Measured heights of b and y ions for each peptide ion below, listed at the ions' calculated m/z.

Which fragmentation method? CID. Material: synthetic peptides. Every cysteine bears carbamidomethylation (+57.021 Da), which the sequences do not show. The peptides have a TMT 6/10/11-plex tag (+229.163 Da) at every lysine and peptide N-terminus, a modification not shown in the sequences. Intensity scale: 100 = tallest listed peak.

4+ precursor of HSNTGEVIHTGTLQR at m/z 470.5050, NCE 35
175.119 4% "y1"
184.118 8% "b1++"
227.634 8% "b2++"
284.656 58% "b3++"
303.178 8% "y2"
335.180 35% "b4++"
338.193 4% "y6++"
363.690 8% "b5++"
367.229 58% "b1"
385.216 8% "y10+++"
402.214 50% "b9+++"
406.722 35% "y7++"
416.262 8% "y3"
428.212 50% "b6++"
435.896 35% "b10+++"
437.905 8% "y12+++"
454.261 46% "b2"
477.746 50% "b7++"
504.930 27% "y14+++"
512.799 15% "y9++"
517.309 12% "y4"
526.281 8% "b13+++"
534.288 12% "b8++"
568.304 50% "b3"
574.331 42% "y5"
577.320 12% "y10++"
602.817 8% "b9++"
605.831 100% "y11++"
656.354 73% "y12++"
675.378 58% "y6"
713.376 8% "y13++"
812.437 12% "y7"

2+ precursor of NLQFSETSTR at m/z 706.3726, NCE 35
276.167 4% "y2"
344.213 47% "b1"
363.199 6% "y3"
457.297 47% "b2"
464.246 95% "y4"
534.770 2% "y9++"
585.356 93% "b3"
593.289 15% "y5"
680.321 38% "y6"
732.424 38% "b4"
819.456 29% "b5"
827.389 48% "y7"
948.499 100% "b6"
955.448 50% "y8"
1049.547 28% "b7"
1068.532 46% "y9"
1136.578 16% "b8"
1237.626 18% "b9"

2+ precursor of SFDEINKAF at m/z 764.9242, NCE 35
317.202 7% "b1"
464.271 7% "b2"
579.298 100% "b3"
594.381 11% "y3"
646.866 84% "b7++"
682.385 94% "b8++"
708.340 47% "b4"
821.424 35% "b5"
935.467 11% "b6"
950.551 80% "y6"
1065.578 13% "y7"
1212.646 11% "y8"

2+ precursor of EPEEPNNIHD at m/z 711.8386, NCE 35
271.104 28% "y2"
359.213 22% "b1"
384.188 4% "y3"
456.266 2% "b2"
498.231 5% "y4"
585.308 22% "b3"
612.274 3% "y5"
645.320 72% "b9++"
714.351 13% "b4"
811.404 2% "b5"
838.369 4% "y7"
925.446 7% "b6"
1039.489 28% "b7"
1064.464 17% "y9"
1152.573 100% "b8"

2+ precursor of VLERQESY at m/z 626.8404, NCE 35
182.081 4% "y1"
269.113 18% "y2"
329.239 49% "b1"
364.237 39% "b4++"
398.156 13% "y3"
406.183 15% "y6++"
428.266 19% "b5++"
442.323 42% "b2"
462.725 12% "y7++"
492.787 100% "b6++"
526.214 4% "y4"
536.303 49% "b7++"
571.365 91% "b3"
682.315 56% "y5"
727.466 23% "b4"
811.358 26% "y6"
855.525 2% "b5"
924.442 71% "y7"
984.568 4% "b6"
1071.600 2% "b7"

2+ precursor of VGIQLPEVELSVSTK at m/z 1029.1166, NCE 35
329.239 6% "b1"
376.276 6% "y1"
386.260 13% "b2"
477.323 6% "y2"
499.344 22% "b3"
546.329 1% "y8++"
564.355 21% "y3"
627.403 71% "b4"
663.424 7% "y4"
740.487 56% "b5"
750.456 15% "y5"
837.540 1% "b6"
863.540 17% "y6"
865.001 6% "y14++"
966.582 12% "b7"
992.583 15% "y7"
1065.651 10% "b8"
1091.651 12% "y8"
1194.693 15% "b9"
1220.694 3% "y9"
1307.777 8% "b10"
1317.746 100% "y10"
1394.809 5% "b11"
1430.830 18% "y11"
1493.878 3% "b12"
1558.889 10% "y12"
1580.910 3% "b13"
1671.973 2% "y13"
1681.957 1% "b14"
1728.995 9% "y14"